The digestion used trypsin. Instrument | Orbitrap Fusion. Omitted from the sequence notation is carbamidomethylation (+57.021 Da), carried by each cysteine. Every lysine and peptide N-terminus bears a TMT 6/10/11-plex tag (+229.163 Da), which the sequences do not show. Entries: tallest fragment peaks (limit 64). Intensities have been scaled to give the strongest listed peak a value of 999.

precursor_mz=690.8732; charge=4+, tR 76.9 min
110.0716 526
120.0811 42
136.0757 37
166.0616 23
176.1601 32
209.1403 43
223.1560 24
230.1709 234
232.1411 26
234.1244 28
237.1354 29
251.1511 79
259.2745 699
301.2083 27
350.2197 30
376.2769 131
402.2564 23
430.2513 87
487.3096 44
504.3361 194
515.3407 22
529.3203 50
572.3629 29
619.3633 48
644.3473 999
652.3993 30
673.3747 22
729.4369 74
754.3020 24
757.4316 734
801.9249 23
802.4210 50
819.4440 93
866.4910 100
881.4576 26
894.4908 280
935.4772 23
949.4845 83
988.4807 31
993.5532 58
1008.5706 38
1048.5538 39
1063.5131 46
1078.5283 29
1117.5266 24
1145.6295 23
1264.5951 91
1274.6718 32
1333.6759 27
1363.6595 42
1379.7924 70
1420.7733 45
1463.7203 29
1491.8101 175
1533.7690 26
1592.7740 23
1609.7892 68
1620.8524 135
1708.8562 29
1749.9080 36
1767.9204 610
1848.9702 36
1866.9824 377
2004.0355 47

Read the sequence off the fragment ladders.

The 4+ precursor at m/z 690.8732 corresponds to a neutral mass of 2759.464 Da.

y series, reading in from the C-terminus, initial value water plus a proton (19.018):
y1 376.2769: +357.2591 = K(+229.16)
y2 504.3361: +128.0592 = Q
y3 619.3633: +115.0272 = D
y5 819.4440: +200.0807 = a gap consistent with A + E
y7 1063.5131: +244.0691 = a gap consistent with D + E, or M(+15.99) + P
y8 1420.7733: +357.2602 = K(+229.16)
y9 1491.8101: +71.0368 = A
y10 1620.8524: +129.0423 = E
y11 1767.9204: +147.0680 = F
y12 1866.9824: +99.0620 = V
y13 2004.0355: +137.0531 = H
From the end of the y ladder to the whole peptide (MH+): 756.44 = unidentified residues

b ions read from the N-terminal end; the starting point is a proton (1.007):
b1 301.2083: +300.2010 = A with the terminal +229.16
b2 430.2513: +129.0430 = E
b3 529.3203: +99.0690 = V
b4 644.3473: +115.0270 = D
b5 757.4316: +113.0843 = L/I
b6 894.4908: +137.0592 = H
b7 993.5532: +99.0624 = V

Reading, N- to C-terminus: AEVDLHVFEAK<244.0691><200.0807>DQK (unresolved stretches are given as masses). L = Leu or Ile.

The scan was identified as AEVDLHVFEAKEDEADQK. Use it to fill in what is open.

The gap of 244.0691 is ED, calculated 244.070.
The gap of 200.0807 is EA, calculated 200.080.
The whole peptide comes to 2759.459 Da, against 2759.464 measured.

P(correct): 99%
Fragment assignments: 110.0716 is imm. H, 120.0811 is imm. F, 209.1403 is internal HV-28, 223.1560 is internal LH-28, 230.1709 is intact tag, 237.1354 is internal HV, 251.1511 is internal LH, 301.2083 is b_1, 350.2197 is internal LHV, 376.2769 is y_1, 402.2564 is a_2, 430.2513 is b_2, 487.3096 is y_2-17, 504.3361 is y_2, 529.3203 is b_3, 619.3633 is y_3, 644.3473 is b_4, 673.3747 is y_4-17, 729.4369 is a_5, 757.4316 is b_5, 801.9249 is y_10-18(2+), 802.4210 is y_5-17, 819.4440 is y_5, 866.4910 is a_6, 894.4908 is b_6, 993.5532 is b_7, 1063.5131 is y_7, 1420.7733 is y_8, 1491.8101 is y_9, 1620.8524 is y_10, 1749.9080 is y_11-18, 1767.9204 is y_11, 1848.9702 is y_12-18, 1866.9824 is y_12, 2004.0355 is y_13